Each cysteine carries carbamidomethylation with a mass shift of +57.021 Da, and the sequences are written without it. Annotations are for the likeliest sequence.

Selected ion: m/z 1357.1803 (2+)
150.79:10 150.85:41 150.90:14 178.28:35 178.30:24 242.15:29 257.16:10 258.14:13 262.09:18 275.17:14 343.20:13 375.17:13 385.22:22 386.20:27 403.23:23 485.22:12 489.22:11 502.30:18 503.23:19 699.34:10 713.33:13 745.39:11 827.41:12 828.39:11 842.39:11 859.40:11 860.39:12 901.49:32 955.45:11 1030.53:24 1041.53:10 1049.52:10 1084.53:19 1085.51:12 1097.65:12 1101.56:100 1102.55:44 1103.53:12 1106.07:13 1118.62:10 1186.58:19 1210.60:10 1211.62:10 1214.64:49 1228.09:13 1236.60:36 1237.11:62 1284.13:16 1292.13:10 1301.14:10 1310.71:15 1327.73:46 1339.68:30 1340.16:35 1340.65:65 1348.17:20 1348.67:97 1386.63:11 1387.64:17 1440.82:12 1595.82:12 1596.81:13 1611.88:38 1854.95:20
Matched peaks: b2 242.15, y2-H2O 257.16, y2-NH3 258.14, int(TC) 262.09, y2 275.17, b3 343.20, int(TCL) 375.17, y3-H2O 385.22, y3-NH3 386.20, y3 403.23, b4-H2O 485.22, y4 502.30, b4 503.23, b6-NH3 713.33, y6 745.39, b7 859.40, y7 901.49, y8 1030.53, y18²⁺ 1049.52, y9-NH3 1084.53, y9 1101.56, y19²⁺ 1106.07, y10 1214.64, y21-NH3²⁺ 1228.09, y21²⁺ 1236.60, y21²⁺ isotope 1237.11, b22²⁺ 1284.13, y22-NH3²⁺ 1292.13, y11-NH3 1310.71, y11 1327.73, precursor-H2O²⁺ 1348.17, precursor-NH3²⁺ 1348.67, b12 1386.63, b12 isotope 1387.64, y12 1440.82, y14 1611.88, y16 1854.95
Top hit: IQTCLNENEGNILIAERNEVQQK (99%)
Calculated mass: 2712.3501 Da
Error: -1.5 ppm
Matched intensity: 65%
Backbone bonds with an ion: 17 of 22
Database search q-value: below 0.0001
Protein match: Serine/threonine-protein kinase 31 (Stk31, Q99MW1)
Residues: 425-447
Protein's organism: Mus musculus

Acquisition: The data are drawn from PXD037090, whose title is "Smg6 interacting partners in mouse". Taxon: Mus musculus. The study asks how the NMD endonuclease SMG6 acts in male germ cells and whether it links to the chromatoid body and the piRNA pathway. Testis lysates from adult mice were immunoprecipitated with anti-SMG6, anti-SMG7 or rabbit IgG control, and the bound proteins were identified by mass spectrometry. The sample was digested using trypsin. Instrument = LTQ Orbitrap Elite; fragmentation = HCD.